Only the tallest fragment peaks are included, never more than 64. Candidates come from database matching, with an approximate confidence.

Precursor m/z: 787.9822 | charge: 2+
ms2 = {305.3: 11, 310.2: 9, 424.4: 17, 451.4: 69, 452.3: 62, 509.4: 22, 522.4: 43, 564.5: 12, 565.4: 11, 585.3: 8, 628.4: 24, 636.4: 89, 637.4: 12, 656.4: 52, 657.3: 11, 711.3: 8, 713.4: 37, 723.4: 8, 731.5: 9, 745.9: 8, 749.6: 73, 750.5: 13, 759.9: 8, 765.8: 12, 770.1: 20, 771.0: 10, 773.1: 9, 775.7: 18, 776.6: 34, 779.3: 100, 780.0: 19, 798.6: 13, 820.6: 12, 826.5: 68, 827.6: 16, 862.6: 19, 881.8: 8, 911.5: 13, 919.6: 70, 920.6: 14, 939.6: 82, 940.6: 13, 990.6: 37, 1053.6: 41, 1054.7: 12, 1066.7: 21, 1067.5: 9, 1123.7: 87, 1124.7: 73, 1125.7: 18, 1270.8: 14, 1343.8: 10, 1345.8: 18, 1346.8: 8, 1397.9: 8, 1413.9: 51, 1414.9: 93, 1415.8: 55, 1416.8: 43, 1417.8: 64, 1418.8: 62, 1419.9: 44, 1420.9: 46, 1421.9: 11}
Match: [TMTpro]-FGFGLLNAK[TMTpro] [very high]
Elemental formula: C63[13C]14H121N13[15N]4O17 | Monoisotopic mass: 1573.9477 Da | Error: +1.3 ppm | Explained intensity: 52% | Cleavages seen: 8 of 8 | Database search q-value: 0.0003 | Neutral mass: 1573.950 Da
Annotation: 424.4 a1, 451.4 y1, 509.4 b2, 522.4 y2, 628.4 a3, 636.4 y3, 637.4 y3 M+1, 656.4 b3, 657.3 b3 M+1, 713.4 b4, 749.6 y4, 750.5 y4 M+1, 779.3 precursor-H2O 2+, 798.6 a5, 826.5 b5, 827.6 b5 M+1, 862.6 y5, 919.6 y6, 920.6 y6 M+1, 939.6 b6, 940.6 b6 M+1, 1053.6 b7, 1054.7 b7 M+1, 1066.7 y7, 1067.5 y7 M+1, 1123.7 y8

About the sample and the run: The sample was obtained from Rattus norvegicus. Recorded for this sample: material: neurointermediate lobe of pituitary; strain: Sprague Dawley; fraction: 12. Protease for the digest: trypsin. Which instrument and fragmentation? Orbitrap Fusion Lumos and CID. The fragment scans are low resolution (about ±0.5 m/z).